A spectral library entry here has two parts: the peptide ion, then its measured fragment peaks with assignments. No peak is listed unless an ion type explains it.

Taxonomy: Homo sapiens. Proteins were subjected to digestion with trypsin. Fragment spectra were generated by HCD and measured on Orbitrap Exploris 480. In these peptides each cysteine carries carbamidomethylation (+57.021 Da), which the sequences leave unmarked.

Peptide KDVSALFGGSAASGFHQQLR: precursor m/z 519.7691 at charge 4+
  120.081 [1000] <imm. F>
  131.082 [41] <int. SA-CO>
  159.076 [48] <int. SA>
  175.119 [138] <y1+>
  177.102 [42] <int. FG-CO>
  184.072 [40] <int. GGS-H2O>
  202.082 [50] <int. GGS>
  205.098 [51] <int. FG>
  227.104 [50] <b2-NH3+>
  244.130 [63] <b2+>
  341.192 [49] <y5++>
  416.259 [47] <y3+>
  443.237 [46] <y7++>
  486.754 [128] <y8++>
  501.268 [130] <b5+>
  522.271 [198] <y9++>
  544.322 [130] <y4+>
  557.791 [94] <y10++>
  596.334 [38] <b6-H2O+>
  614.352 [270] <b6+>
  629.817 [53] <y12++>
  649.326 [40] <y13-H2O++>
  658.326 [148] <y13++>
  681.378 [114] <y5+>
  822.395 [37] <b17-NH3++>
  885.476 [108] <y7+>
  972.501 [159] <y8+>
  1043.530 [73] <y9+>
Assignment confidence: confident, 99%

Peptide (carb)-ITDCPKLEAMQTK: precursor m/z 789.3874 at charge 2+
  129.102 [1000] <a1+>
  130.087 [247] <y1-NH3+>
  133.043 [267] <imm. C(cam)>
  147.113 [338] <y1+>
  157.097 [542] <b1+>
  226.154 [363] <int. PK>
  230.149 [153] <a2+>
  240.135 [119] <b2-H2O+>
  248.160 [543] <y2+>
  258.145 [121] <b2+>
  355.160 [176] <b3-H2O+>
  358.205 [173] <y3-H2O+>
  359.192 [217] <y3-NH3+>
  373.171 [130] <b3+>
  376.222 [102] <y3+>
  507.260 [135] <y4+>
  523.285 [186] <y9++>
  539.316 [117] <int. PKLEA>
  578.294 [254] <y5+>
  594.798 [97] <y10-NH3++>
  603.303 [264] <y10++>
  660.815 [129] <y11++>
  670.359 [275] <int. PKLEAM>
  707.340 [162] <y6+>
  711.341 [678] <y12++>
  780.879 [301] <p-NH3++>
  820.427 [287] <y7+>
  871.434 [123] <b7+>
  948.511 [161] <y8+>
  1028.538 [184] <y9-NH3+>
  1045.565 [757] <y9+>
  1205.600 [228] <y10+>
  1320.629 [187] <y11+>
  1421.675 [142] <y12+>
Assignment confidence: probable, 85%